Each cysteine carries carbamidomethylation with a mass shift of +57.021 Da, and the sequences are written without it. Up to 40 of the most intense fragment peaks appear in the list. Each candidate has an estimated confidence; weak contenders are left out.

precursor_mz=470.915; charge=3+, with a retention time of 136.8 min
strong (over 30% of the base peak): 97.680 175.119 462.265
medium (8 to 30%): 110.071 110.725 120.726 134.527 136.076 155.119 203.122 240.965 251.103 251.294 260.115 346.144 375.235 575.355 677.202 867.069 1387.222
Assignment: VMDYVDLISSLR - very likely, 90%
Modifications: none
Theoretical neutral mass: 1409.7225 Da
Bond coverage: 5 of 11
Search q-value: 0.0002
From protein: Pentacotripeptide-repeat region of PRORP domain-containing protein (LtaPh_2904451, A0A640KL19)
Precursor neutral mass: 1409.723 Da
Peaks accounted for: [(175.119, "y1+"), (375.235, "y3+"), (462.265, "y4+"), (575.355, "y5+"), (346.144, "b3+"), (203.122, "a2+"), (136.076, "imm(Y)")]

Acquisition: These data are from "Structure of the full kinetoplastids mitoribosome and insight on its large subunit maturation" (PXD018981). The study covers Leishmania tarentolae and Trypanosoma cruzi cruzi. Digested with trypsin. Analysis was carried out on Q Exactive.